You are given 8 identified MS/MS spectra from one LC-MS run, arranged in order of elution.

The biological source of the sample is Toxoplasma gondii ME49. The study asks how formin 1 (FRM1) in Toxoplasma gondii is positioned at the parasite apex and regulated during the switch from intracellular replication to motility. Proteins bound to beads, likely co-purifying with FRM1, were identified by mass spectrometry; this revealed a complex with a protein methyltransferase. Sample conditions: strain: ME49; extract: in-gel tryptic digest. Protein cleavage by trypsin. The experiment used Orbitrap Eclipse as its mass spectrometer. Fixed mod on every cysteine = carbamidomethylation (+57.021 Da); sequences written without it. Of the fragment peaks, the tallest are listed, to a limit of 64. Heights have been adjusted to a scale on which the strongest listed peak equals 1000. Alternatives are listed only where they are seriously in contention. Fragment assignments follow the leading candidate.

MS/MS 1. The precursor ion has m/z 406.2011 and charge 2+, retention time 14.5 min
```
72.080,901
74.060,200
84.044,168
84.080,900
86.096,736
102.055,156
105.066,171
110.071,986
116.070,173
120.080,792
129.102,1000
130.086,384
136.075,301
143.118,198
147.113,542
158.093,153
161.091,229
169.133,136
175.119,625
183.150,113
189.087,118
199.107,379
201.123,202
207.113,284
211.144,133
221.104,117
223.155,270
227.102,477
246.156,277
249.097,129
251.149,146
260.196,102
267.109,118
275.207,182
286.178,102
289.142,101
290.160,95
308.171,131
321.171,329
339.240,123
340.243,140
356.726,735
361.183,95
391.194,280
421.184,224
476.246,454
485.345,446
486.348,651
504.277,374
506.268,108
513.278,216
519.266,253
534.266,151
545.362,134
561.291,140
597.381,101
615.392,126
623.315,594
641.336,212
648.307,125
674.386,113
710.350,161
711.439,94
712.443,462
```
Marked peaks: 120.080 imm. F | 175.119 y1 | 623.315 y5 | 476.246 y4 | 161.091 a2 | 74.060 a1 | 84.044 imm. E-H2O | 710.350 y6 | 102.055 imm. E | 158.093 y1-NH3 | 189.087 b2
First choice: TSFATER - 0.95
Mods: none
Mass error: +0.6 ppm
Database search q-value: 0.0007
Protein match: Uncharacterized protein (TGME49_203780, S8GE26)
Residues whose order the peaks leave open: A4-E6

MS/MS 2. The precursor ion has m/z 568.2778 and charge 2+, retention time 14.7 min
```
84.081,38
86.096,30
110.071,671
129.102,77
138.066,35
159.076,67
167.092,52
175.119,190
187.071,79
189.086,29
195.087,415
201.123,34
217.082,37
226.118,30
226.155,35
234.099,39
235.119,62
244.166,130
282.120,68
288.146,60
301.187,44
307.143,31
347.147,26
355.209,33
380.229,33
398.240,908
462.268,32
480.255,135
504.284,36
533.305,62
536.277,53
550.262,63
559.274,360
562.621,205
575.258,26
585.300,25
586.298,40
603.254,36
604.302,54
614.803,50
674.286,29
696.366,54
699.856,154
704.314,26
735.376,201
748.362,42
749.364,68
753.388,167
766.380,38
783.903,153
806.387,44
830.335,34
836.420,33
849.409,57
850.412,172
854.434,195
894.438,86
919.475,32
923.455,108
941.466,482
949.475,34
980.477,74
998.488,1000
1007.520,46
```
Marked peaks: 998.488 y10 | 110.071 imm. H | 941.466 y9 | 195.087 b2 | 559.274 precursor-H2O++ | 735.376 y7-H2O | 854.434 y8 | 175.119 y1 | 753.388 y7 | 923.455 y9-H2O | 980.477 y10-H2O | 282.120 b3 | 159.076 TG internal | 533.305 y5 | 696.366 y6 | 167.092 a2 | 603.254 b6 | 830.335 b9-H2O | 201.123 SL internal | 836.420 y8-H2O | 462.268 y4 | 86.096 imm. L/I | 674.286 b7 | 189.086 ST internal | 575.258 a6
First choice: HGSTGYASSLR - 0.99
Mods: none
Mass error: -0.6 ppm
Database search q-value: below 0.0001
Protein match: PLU-1 family protein (TGME49_253750, S8F7G4)
Residues whose order the peaks leave open: S8-L10

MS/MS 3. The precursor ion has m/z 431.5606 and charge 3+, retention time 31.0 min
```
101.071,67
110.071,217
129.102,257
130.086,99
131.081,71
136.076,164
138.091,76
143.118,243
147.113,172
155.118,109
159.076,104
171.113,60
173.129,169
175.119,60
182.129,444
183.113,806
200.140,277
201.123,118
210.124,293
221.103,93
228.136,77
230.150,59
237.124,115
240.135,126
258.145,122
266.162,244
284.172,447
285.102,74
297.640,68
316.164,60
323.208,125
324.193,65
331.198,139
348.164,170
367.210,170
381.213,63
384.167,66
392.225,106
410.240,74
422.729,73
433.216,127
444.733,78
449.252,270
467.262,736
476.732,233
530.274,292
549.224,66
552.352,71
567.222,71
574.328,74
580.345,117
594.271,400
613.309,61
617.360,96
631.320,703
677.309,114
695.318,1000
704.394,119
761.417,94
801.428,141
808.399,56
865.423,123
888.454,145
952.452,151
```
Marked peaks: 695.318 y5 | 183.113 LS-H2O internal | 467.262 b5-H2O | 631.320 y5-CH4SO | 284.172 y2 | 594.271 y4 | 210.124 b2-H2O | 530.274 y4-CH4SO | 200.140 a2 | 129.102 y1-H2O | 266.162 y2-H2O | 143.118 GI-CO internal | 476.732 y8++ | 110.071 imm. H | 147.113 y1 | 367.210 y3-CH4SO | 348.164 y5++ | 173.129 LS-CO internal | 136.076 imm. Y | 952.452 y8 | 888.454 y8-CH4SO | 801.428 y7-CH4SO | 433.216 y7++ | 240.135 LSG-H2O internal | 323.208 b3-H2O | 865.423 y7 | 258.145 LSG internal | 201.123 LS internal | 580.345 b6-H2O | 677.309 y5-H2O | 130.086 y1-NH3 | 444.733 y8-CH4SO++ | 228.136 b2 | 410.240 b4-H2O | 285.102 M[Oxidation]H internal | 297.640 y4++ | 101.071 a1 | 324.193 b3-NH3 | 171.113 GI internal | 316.164 y5-CH4SO++ | 808.399 y6
First choice: QVLSGITYM[Oxidation]HK - 0.99
Mods: oxidation on M9
Mass error: +0.4 ppm
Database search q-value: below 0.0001
Protein match: non-specific serine/threonine protein kinase (CDPK1, A0A125YH30)
Residues whose order the peaks leave open: Q1-V2, Y8-M9

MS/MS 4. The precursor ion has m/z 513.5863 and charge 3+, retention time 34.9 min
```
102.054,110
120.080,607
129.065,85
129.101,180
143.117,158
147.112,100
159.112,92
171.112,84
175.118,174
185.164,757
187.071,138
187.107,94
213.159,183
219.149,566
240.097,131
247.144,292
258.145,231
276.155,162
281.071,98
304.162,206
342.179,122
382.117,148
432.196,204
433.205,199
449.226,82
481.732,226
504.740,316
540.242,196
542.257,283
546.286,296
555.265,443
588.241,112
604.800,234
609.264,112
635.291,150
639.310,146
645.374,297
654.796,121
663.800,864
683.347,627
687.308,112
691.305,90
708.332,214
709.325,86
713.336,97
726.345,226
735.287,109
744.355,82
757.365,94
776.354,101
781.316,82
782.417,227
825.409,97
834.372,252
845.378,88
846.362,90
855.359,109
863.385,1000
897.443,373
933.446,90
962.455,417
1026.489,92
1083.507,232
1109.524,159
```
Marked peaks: 663.800 y12++ | 185.164 a2 | 683.347 y5 | 897.443 y7 | 504.740 y8-H2O++ | 546.286 y4 | 542.257 y9++ | 1083.507 y9 | 782.417 y6 | 304.162 y2 | 433.205 y3 | 213.159 b2 | 175.118 y1 | 635.291 y11++ | 342.179 y5++ | 654.796 y12-H2O++ | 102.054 imm. E | 713.336 y13++ | 1026.489 y8 | 449.226 y7++
First choice: LVGGEGEDVHIEER - 0.99
Mods: none
Mass error: -0.1 ppm
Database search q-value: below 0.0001
Protein match: DEAD/DEAH box helicase domain-containing protein (TGME49_263820, S8F210)
Residues whose order the peaks leave open: G4-E5
Probably co-isolated: EQGKDVSVVFVSNDRDEK (4+), giving 147.112 y1 | 276.155 y2 | 744.355 b7 | 776.354 y6 | 863.385 y7 | 962.455 y8 | 1109.524 y9

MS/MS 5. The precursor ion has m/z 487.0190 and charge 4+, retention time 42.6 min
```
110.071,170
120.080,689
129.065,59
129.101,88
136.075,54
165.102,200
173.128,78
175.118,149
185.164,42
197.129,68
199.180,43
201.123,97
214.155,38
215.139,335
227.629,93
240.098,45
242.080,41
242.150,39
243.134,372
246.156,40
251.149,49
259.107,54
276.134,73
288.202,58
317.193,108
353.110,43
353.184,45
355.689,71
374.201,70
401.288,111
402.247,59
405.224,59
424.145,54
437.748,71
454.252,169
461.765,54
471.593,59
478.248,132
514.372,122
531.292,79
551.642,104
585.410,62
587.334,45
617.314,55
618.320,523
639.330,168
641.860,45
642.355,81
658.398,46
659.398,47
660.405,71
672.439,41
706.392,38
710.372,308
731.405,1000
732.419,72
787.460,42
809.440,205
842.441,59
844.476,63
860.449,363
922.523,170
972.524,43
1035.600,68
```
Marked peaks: 120.080 imm. F | 710.372 y7 | 809.440 y8 | 110.071 imm. H | 922.523 y9 | 454.252 y4 | 639.330 y6 | 175.118 y1 | 317.193 y3 | 227.629 y4++ | 642.355 y12-NH3++ | 276.134 b2 | 355.689 y7++ | 1035.600 y10 | 405.224 y8++ | 461.765 y9++ | 259.107 b2-NH3 | 246.156 y2
First choice: FQQLQQHLLVAGQHAAR - 0.99
Mods: none
Mass error: +1.4 ppm
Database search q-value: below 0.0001
Protein match: Chromodomain helicase DNA binding protein CHD1/SWI2/SNF2 (TGME49_258240, S8F110)
Residues whose order the peaks leave open: F1-Q2, Q3-H7, G12-Q13
Probably co-isolated: IEISELNR (2+), giving 243.134 b2 | 402.247 y3 | 531.292 y4 | 618.320 y5 | 731.405 y6 | 860.449 y7

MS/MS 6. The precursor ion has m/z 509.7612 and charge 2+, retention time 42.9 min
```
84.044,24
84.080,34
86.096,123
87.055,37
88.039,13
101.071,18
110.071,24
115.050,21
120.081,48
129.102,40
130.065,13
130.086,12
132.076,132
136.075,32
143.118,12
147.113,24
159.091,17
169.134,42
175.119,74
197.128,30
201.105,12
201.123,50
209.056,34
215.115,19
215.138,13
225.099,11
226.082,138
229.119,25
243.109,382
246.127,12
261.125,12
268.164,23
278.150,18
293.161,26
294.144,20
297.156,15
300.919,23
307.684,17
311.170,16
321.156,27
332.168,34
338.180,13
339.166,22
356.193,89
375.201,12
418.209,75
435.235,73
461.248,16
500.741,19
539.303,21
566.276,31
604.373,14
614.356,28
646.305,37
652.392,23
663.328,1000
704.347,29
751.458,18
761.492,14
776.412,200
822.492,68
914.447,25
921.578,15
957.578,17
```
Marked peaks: 663.328 y5 | 243.109 b2 | 776.412 y6 | 226.082 b2-NH3 | 86.096 imm. L/I | 356.193 b3 | 418.209 y3-NH3 | 175.119 y1 | 435.235 y3 | 646.305 y5-NH3 | 87.055 a1 | 332.168 y5++ | 136.075 imm. Y | 566.276 y4 | 321.156 y2-NH3 | 84.044 imm. Q-NH3 | 339.166 b3-NH3 | 215.115 a2 | 101.071 imm. Q | 338.180 y2 | 261.125 PY internal | 225.099 b2-H2O
First choice: NQIPMPYR - 0.99
Mods: none
Mass error: +1.2 ppm
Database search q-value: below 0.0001
Protein match: Transmembrane protein (TGME49_229920, A0A125YS26)
Residues whose order the peaks leave open: N1-Q2

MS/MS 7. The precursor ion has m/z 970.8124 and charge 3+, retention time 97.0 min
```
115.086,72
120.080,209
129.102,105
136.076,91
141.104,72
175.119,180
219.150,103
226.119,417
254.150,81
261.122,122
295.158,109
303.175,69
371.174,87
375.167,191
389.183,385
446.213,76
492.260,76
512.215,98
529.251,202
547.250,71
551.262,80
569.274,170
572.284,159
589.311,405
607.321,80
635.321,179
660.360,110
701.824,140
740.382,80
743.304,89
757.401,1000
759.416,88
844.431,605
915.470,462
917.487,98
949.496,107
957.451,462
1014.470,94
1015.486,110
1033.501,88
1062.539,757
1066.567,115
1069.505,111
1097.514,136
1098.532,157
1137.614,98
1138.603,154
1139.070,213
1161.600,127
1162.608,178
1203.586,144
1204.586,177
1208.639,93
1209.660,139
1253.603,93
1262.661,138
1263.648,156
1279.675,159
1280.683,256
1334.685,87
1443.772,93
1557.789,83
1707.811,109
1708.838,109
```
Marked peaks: 757.401 y7 | 1062.539 y10 | 844.431 y8 | 915.470 y9 | 226.119 PQ internal | 589.311 y5 | 389.183 PQY internal | 120.080 imm. F | 375.167 PYN internal | 175.119 y1 | 635.321 b5 | 1162.608 y11 M+1 | 1204.586 b10 M+1 | 569.274 PPCTL internal | 572.284 y5-NH3 | 1203.586 b10 | 1262.661 y12 | 1161.600 y11 | 261.122 YP internal | 295.158 y5++ | 219.150 a2 | 136.076 imm. Y | 740.382 y7-NH3 | 607.321 a5 | 492.260 y4 | 547.250 PYNAT internal
First choice: FVPQYPPCTLPYNATVFASPAPPYGR - 0.90
Mods: only the fixed ones
Mass error: -2.0 ppm
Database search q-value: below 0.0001
Protein match: Uncharacterized protein (TGME49_244460, S8GPR1)
Residues whose order the peaks leave open: F1-Y5, P6-L10, P11-A14, P20-A21, P23-G25

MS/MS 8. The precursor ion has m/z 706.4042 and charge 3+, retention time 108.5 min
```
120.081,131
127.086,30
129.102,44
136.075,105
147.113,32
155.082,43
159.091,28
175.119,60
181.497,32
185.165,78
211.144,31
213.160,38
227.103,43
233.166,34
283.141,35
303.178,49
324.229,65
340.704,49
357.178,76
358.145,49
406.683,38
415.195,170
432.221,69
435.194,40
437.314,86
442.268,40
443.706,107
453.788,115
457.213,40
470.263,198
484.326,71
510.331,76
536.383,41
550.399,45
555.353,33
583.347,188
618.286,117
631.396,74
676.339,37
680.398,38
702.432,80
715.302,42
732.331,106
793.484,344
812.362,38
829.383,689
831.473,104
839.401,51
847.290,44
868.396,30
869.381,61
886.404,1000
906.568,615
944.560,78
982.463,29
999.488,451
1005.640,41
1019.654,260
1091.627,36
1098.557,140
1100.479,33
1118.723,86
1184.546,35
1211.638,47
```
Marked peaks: 886.404 y9 | 829.383 y8 | 906.568 b9 | 999.488 y10 | 793.484 b8 | 1019.654 b10 | 470.263 b5 | 583.347 b6 | 415.195 y8++ | 1098.557 y11 | 618.286 y6 | 443.706 y9++ | 732.331 y7 | 437.314 IPLL internal | 1118.723 b11 | 185.165 IV-CO internal | 357.178 PSTA internal | 432.221 y4 | 324.229 IPL internal | 869.381 y9-NH3 | 175.119 y1 | 303.178 y3 | 1211.638 y12 | 155.082 GP internal | 715.302 y7-NH3 | 536.383 PLLIV internal | 435.194 y9-NH3++ | 442.268 a5 | 812.362 y8-NH3 | 213.160 IV internal | 680.398 b7 | 406.683 y8-NH3++ | 555.353 a6 | 211.144 b2 | 868.396 y9-H2O | 127.086 GP-CO internal | 982.463 y10-NH3
First choice: IPSTAIPLLIVIGPNGEEAGR - 0.99
Mods: none
Mass error: +0.7 ppm
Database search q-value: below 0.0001
Protein match: PDI family protein (TGME49_225790, A0A125YFI4)
Residues whose order the peaks leave open: I1-P2, S3-A5, G16-E17, A19-G20
Probably co-isolated: CEGSGESASYFLEAFPVLR (3+), giving 484.326 y4 | 631.396 y5 | 702.432 y6 | 831.473 y7 | 944.560 y8 | 1091.627 y9